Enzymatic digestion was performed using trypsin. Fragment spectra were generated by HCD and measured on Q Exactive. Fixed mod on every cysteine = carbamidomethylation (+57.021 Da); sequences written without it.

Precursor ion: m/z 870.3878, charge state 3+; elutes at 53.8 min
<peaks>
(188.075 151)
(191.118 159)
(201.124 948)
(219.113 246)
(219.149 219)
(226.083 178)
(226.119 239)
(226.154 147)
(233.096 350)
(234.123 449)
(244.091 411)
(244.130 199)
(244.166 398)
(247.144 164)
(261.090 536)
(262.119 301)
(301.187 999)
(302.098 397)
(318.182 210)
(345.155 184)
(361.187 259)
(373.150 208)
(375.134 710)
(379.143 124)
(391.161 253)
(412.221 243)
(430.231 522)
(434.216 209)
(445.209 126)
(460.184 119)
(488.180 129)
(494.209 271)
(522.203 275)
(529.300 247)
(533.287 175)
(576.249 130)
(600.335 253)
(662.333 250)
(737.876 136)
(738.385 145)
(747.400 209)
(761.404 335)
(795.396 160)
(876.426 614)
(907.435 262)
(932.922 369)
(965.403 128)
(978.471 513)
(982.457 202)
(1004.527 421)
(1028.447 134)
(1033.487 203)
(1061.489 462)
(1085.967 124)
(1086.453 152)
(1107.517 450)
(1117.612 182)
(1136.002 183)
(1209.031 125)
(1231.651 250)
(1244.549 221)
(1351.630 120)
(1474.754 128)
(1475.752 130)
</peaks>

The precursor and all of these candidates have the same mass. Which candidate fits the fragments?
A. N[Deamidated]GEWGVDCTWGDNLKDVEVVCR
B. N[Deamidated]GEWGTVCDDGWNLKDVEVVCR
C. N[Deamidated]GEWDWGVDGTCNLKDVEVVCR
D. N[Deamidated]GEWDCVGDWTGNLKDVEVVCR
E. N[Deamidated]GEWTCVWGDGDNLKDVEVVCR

Candidate B, N[Deamidated]GEWGTVCDDGWNLKDVEVVCR. Totals of matched b and y ions: 12 for A, 16 for B, 11 for C, 11 for D and 11 for E.

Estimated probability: 0.95
Fragment ions:
434.216,y3
533.287,y4
662.333,y5
761.404,y6
876.426,y7
1004.527,y8
1117.612,y9
1231.651,y10
1474.754,y12
737.876,y12++
795.396,y13++
932.922,y15++
982.457,y16++
1061.489,y18++
302.098,b3
488.180,b4
965.403,b17-H2O++
1209.031,b21-H2O++
460.184,a4
345.155,int WGT
373.150,int GEW
375.134,int VCD
1475.752,y12 isotope